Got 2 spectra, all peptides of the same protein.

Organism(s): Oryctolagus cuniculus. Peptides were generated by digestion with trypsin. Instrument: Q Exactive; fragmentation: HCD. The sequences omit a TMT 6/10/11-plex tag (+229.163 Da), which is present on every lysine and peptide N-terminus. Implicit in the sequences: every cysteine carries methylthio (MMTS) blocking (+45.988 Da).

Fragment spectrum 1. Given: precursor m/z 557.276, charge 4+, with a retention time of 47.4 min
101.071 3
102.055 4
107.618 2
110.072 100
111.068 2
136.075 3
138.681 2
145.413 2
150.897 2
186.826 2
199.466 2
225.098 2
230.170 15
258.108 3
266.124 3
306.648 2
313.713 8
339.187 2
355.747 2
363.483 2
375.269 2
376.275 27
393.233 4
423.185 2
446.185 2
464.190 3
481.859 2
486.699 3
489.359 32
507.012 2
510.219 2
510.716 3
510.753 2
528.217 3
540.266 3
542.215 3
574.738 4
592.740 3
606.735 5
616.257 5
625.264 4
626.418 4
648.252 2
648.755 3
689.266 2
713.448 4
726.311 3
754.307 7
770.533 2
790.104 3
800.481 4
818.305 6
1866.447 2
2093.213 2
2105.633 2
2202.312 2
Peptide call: YM(+15.99)CEHQETISSHLK
Confidence in the match: 0.99
Peak identities: 376.28 y1, 489.36 y2, 626.42 y3, 313.71 y3²⁺, 713.45 y4, 800.48 y5, 393.23 b1, 540.27 b2, 689.27 b3, 818.31 b4, 542.22 b6²⁺, 606.74 b7²⁺, 625.26 b3-CH4SO, 754.31 b4-CH4SO, 648.25 b8-H2O²⁺, 225.10 internal-SH, 258.11 internal-QE, 266.12 internal-HQ, 101.07 imm. Q, 102.06 imm. E, 110.07 imm. H, 136.08 imm. Y, 230.17 whole tag, 648.76 b8-H2O²⁺+i

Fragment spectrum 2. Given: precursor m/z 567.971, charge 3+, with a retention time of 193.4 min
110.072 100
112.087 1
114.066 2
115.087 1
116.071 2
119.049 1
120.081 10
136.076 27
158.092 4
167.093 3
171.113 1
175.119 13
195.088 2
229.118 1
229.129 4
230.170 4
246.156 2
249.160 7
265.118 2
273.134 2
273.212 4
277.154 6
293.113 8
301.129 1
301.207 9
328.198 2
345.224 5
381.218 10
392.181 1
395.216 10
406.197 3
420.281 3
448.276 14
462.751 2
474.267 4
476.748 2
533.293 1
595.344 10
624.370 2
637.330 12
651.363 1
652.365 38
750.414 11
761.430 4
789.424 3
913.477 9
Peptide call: AFFGHYLYEVAR
Confidence in the match: 0.99
Peak identities: 175.12 y1, 246.16 y2, 345.22 y3, 474.27 y4, 637.33 y5, 750.41 y6, 913.48 y7, 301.21 b1, 448.28 b2, 595.34 b3, 652.37 b4, 789.42 b5, 395.22 b5²⁺, 476.75 b6²⁺, 533.29 b7²⁺, 158.09 y1-NH3, 229.13 y2-NH3, 328.20 y3-NH3, 273.21 a1, 420.28 a2, 624.37 a4, 761.43 a5, 167.09 internal-GH-CO, 171.11 internal-VA, 195.09 internal-GH, 229.12 internal-EV, 249.16 internal-YL-CO, 265.12 internal-YE-CO, 273.13 internal-HY-CO, 277.15 internal-YL, 293.11 internal-YE, 301.13 internal-HY, 392.18 internal-YEV, 406.20 internal-LYE, 110.07 imm. H, 112.09 imm. R-NH3, 120.08 imm. F, 136.08 imm. Y, 230.17 whole tag

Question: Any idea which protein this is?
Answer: Albumin (ALB, P49065).

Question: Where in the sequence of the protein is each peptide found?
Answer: AFFGHYLYEVAR (157-168), YMCEHQETISSHLK (287-300).

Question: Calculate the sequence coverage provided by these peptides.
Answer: 26 of the 608 residues, or 4%.